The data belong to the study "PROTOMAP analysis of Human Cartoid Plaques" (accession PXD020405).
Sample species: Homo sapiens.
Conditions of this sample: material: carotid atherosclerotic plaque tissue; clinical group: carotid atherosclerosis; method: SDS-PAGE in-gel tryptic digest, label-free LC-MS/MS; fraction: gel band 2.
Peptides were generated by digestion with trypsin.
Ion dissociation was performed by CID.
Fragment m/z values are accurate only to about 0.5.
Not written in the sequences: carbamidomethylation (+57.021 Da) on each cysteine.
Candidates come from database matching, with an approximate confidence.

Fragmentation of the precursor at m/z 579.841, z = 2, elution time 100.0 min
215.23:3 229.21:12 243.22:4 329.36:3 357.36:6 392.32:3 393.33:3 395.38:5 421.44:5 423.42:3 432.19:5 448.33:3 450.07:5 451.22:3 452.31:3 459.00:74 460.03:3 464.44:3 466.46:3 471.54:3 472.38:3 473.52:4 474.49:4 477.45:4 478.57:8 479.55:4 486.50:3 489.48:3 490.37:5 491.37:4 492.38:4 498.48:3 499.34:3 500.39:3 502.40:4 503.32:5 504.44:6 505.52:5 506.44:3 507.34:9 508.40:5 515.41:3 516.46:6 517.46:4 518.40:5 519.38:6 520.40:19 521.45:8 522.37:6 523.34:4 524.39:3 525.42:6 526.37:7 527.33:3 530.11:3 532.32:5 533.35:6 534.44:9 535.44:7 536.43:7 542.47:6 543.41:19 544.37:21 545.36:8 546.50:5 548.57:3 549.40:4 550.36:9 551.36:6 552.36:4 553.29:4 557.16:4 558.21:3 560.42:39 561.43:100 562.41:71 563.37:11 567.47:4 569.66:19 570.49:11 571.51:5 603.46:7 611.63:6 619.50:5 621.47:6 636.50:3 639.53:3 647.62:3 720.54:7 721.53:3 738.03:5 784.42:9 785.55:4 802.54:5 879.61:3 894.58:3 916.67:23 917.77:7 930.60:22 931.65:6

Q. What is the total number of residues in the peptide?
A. Length: 10 residues.

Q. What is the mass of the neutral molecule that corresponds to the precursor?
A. 1157.667 Da, the result of (m/z minus 1.00728) times 2.

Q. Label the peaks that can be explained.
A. 215.23 [a2] | 229.21 [y2] | 243.22 [b2] | 357.36 [y3] | 459.00 [y8^2] | 502.40 [y4-H2O] | 503.32 [y4-NH3] | 520.40 [y4] | 521.45 [y4 M+1] | 619.50 [y5] | 621.47 [b6-H2O] | 639.53 [b6] | 720.54 [y6] | 721.53 [y6 M+1] | 784.42 [b7-H2O] | 785.55 [b7-H2O M+1] | 916.67 [y8] | 917.77 [y8 M+1] | 930.60 [b8] | 931.65 [b8 M+1]

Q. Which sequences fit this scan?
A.
  EIPVTVYKPI	99%

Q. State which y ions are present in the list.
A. y2, y3, y4, y5, y6 and y8.

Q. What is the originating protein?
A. Isoform 2 of Periostin (POSTN, Q15063-2), residues 663 to 672.

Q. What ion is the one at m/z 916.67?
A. Peak at m/z 916.67, assigned y8: the last 8 residues (PVTVYKPI), charge 1+.

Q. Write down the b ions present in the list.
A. b2, b6 and b8.